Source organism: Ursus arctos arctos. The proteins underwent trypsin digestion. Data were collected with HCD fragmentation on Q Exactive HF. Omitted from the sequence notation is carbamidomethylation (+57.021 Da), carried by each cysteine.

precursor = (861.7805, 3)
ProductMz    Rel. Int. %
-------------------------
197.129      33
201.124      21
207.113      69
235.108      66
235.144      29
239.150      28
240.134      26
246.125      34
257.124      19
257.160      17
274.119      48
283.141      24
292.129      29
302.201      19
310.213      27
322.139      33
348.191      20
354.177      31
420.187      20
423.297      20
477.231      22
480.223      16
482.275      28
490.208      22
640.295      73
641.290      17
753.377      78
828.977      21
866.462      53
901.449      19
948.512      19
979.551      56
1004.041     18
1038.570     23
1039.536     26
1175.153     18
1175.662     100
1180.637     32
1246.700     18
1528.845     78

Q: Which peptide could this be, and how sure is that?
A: YASWYQQKPGQAPVLIIYENSK (confidence 0.99)

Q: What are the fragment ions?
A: internal-PV at 197.129; a2 at 207.113; b2 at 235.108; internal-SW-CO at 246.125; internal-QQ at 257.124; internal-QK at 257.160; internal-SW at 274.119; internal-PGQ at 283.141; internal-YQ at 292.129; internal-PVL at 310.213; b3 at 322.139; y3 at 348.191; internal-PGQA at 354.177; internal-YQQ at 420.187; internal-PVLI at 423.297; y4 at 477.231; internal-QQKP at 482.275; b4-H2O at 490.208; y5 at 640.295; y6 at 753.377; y15^2 at 828.977; y7 at 866.462; y17-NH3^2 at 948.512; y8 at 979.551; y18^2 at 1038.570; y10 at 1175.662; y11 at 1246.700; y14 at 1528.845